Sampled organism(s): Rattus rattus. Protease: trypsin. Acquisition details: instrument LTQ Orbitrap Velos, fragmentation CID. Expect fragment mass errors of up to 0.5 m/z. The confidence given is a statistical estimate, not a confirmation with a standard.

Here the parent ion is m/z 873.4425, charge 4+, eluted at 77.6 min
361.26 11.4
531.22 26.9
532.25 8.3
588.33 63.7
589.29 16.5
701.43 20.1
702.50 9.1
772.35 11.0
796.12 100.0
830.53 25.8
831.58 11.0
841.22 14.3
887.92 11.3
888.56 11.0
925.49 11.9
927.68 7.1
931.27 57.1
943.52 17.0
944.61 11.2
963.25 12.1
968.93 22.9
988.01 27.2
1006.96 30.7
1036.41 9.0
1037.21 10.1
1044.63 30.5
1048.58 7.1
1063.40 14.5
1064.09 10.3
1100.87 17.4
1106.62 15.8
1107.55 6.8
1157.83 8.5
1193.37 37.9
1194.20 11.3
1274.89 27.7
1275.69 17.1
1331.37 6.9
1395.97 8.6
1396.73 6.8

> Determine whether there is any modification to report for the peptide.
Yes; an iTRAQ 8-plex tag on the N-terminus, oxidation on M8 and an iTRAQ 8-plex tag on K9.

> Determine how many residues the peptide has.
Its length is 25 residues.

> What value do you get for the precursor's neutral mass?
Take the m/z, subtract 1.00728, multiply what remains by 4, and you get 3489.741 Da.

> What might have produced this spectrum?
{"(+304.21)-EQPLDEEM(+15.99)K(+304.21)EAFQNAYLELGGLGER": "99%"}

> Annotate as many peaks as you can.
588.33 y6
1193.37 b15++
1274.89 b16++
531.22 y5
830.53 y8
701.43 y7
1100.87 b13++
943.52 y9
589.29 y6 isotope
1106.62 y10
963.25 b11++
925.49 y9-H2O
361.26 y3
944.61 y9 isotope
831.58 y8 isotope
772.35 b4
702.50 y7 isotope
1036.41 b12++
1395.97 b18++
1157.83 b14++
532.25 y5 isotope
927.68 b10++
1331.37 b17++
1107.55 y10 isotope

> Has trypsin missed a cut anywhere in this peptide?
1 left uncut: after K9.